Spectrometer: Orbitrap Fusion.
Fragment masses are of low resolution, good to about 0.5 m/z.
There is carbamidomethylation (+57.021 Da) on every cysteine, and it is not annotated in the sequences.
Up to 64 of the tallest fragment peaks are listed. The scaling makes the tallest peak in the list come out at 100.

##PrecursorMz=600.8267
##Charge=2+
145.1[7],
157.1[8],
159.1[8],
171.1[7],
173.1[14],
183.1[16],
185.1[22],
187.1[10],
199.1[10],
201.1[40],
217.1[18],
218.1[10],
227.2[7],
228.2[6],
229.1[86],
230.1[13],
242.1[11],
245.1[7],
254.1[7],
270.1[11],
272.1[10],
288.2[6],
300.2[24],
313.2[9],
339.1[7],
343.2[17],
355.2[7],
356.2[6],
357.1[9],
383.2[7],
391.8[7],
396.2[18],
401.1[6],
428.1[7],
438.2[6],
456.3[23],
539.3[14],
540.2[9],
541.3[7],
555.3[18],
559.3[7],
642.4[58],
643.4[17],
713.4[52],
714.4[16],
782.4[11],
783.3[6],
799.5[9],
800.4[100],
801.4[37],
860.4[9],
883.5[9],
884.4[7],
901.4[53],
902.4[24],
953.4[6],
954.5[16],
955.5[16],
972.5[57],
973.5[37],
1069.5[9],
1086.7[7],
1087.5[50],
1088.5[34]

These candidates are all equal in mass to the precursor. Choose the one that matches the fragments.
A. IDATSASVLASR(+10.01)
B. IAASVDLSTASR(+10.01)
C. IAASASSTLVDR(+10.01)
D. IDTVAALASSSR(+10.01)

Answer A: IDATSASVLASR(+10.01). b and y ions matched in the spectrum: 16 for A, 4 for B, 5 for C and 5 for D.

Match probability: 0.99
Identified fragments: 185.1 is y1, 201.1 is a2, 229.1 is b2, 254.1 is y2-H2O, 272.1 is y2 or a3, 300.2 is b3, 343.2 is y3, 357.1 is y7^2+, 383.2 is b4-H2O, 391.8 is y8-H2O^2+, 401.1 is b4, 438.2 is y4-H2O, 456.3 is y4, 555.3 is y5, 559.3 is b6, 642.4 is y6, 643.4 is y6 isotope, 713.4 is y7, 714.4 is y7 isotope, 782.4 is y8-H2O, 800.4 is y8, 801.4 is y8 isotope, 883.5 is y9-H2O, 901.4 is y9, 902.4 is y9 isotope, 954.5 is y10-H2O, 955.5 is y10-NH3, 972.5 is y10, 973.5 is y10 isotope, 1069.5 is y11-H2O, 1087.5 is y11, 1088.5 is y11 isotope